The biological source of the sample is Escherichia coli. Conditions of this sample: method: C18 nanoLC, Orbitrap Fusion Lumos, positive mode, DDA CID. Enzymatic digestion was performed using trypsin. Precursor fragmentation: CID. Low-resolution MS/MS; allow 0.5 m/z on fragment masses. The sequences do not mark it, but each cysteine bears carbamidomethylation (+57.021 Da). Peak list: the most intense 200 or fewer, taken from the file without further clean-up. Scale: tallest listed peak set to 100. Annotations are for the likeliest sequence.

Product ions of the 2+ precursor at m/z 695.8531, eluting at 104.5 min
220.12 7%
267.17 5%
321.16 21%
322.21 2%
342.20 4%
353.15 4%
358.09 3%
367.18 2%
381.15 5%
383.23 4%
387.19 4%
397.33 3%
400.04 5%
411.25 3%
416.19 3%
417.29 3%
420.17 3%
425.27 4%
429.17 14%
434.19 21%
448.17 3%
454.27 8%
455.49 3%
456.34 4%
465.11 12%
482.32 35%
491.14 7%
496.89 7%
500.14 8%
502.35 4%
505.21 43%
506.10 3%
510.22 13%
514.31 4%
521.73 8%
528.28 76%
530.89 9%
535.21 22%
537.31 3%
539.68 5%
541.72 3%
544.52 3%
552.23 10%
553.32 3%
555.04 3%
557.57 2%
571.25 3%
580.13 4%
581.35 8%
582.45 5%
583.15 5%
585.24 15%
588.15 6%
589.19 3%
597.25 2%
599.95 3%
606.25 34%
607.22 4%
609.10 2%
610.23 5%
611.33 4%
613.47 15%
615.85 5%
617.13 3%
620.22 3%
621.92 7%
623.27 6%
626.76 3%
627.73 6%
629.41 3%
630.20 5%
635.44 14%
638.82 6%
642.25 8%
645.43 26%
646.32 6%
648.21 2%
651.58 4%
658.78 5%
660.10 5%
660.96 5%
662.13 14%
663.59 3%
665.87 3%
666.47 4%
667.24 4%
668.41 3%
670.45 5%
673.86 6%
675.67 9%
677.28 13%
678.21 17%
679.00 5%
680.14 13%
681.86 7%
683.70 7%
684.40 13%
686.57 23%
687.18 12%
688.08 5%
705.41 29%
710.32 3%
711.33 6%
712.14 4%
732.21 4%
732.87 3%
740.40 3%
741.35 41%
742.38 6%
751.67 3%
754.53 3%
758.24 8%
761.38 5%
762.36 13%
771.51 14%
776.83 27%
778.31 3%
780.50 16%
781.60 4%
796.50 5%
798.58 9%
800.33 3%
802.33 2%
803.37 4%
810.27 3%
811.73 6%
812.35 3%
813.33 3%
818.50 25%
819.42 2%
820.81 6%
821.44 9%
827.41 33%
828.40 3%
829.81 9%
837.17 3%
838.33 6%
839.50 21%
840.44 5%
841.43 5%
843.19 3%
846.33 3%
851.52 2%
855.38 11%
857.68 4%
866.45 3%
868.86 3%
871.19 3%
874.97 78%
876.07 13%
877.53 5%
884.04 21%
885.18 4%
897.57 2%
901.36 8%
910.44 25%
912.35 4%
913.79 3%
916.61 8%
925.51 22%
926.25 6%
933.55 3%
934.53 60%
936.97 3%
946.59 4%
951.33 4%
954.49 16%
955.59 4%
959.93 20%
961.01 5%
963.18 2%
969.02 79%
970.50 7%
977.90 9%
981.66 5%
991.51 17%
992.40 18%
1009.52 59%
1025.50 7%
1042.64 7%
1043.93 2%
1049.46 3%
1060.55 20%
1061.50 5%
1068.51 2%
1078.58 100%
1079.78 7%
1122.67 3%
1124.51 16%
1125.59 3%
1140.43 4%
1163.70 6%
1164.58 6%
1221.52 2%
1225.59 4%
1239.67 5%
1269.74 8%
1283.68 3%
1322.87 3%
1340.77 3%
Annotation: y2 +TF 267.17; y4 +WV 552.23; y5 +Q 680.14; y8 +PLT 991.51; b6 610.23; b7 +T 711.33; b8 +Q 839.50; b9 +W 1025.50; b10 +V 1124.51; b11 +T 1225.59; b4-NH3 383.23; b8-H2O 821.44; precursor-H2O 2+ 687.18; y4 M+1 553.32; b8 M+1 840.44; b10 M+1 1125.59
Sequences that fit: {"VDGQPLTQWVTF": "moderate, 65%", "other": "very low, 35%"}
Observed mass: 1389.692 Da